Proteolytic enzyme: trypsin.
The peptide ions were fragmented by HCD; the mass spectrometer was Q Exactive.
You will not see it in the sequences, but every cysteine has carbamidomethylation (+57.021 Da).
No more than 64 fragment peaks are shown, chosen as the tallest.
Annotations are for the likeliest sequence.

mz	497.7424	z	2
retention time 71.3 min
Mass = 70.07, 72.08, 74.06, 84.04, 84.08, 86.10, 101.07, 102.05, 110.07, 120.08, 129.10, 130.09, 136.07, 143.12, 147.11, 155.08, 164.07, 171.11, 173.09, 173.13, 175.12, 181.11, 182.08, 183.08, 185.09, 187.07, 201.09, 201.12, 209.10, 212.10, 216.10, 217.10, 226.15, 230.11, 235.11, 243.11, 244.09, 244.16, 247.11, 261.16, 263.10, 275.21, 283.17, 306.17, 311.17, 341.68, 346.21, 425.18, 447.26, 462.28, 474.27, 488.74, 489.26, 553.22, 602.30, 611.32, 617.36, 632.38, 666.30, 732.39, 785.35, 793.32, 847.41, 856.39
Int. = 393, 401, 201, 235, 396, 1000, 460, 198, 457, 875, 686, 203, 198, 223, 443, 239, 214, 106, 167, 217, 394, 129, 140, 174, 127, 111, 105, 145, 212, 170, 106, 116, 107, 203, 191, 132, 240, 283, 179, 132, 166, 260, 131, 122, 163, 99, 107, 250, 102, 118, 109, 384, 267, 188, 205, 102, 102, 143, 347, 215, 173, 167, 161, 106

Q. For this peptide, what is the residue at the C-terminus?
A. R (arginine).

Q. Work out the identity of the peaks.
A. y(1) 175.12; y(4) 553.22; y(5) 666.30; b(3) 230.11; y(5)-64 602.30; b(3)-18 212.10; b(4)-18 311.17; a(2) 101.07; p-18^2 488.74; V immonium 72.08; T immonium 74.06; L/I immonium 86.10

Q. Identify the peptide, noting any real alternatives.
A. GATVIM(ox)ACR
Confidence in the match: 99%

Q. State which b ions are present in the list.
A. b3.

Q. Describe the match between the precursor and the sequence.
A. Theoretical m/z = 497.7441, thus error = -3.3 ppm.

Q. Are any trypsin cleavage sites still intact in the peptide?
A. No, none.

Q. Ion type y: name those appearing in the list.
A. y1, y4 and y5.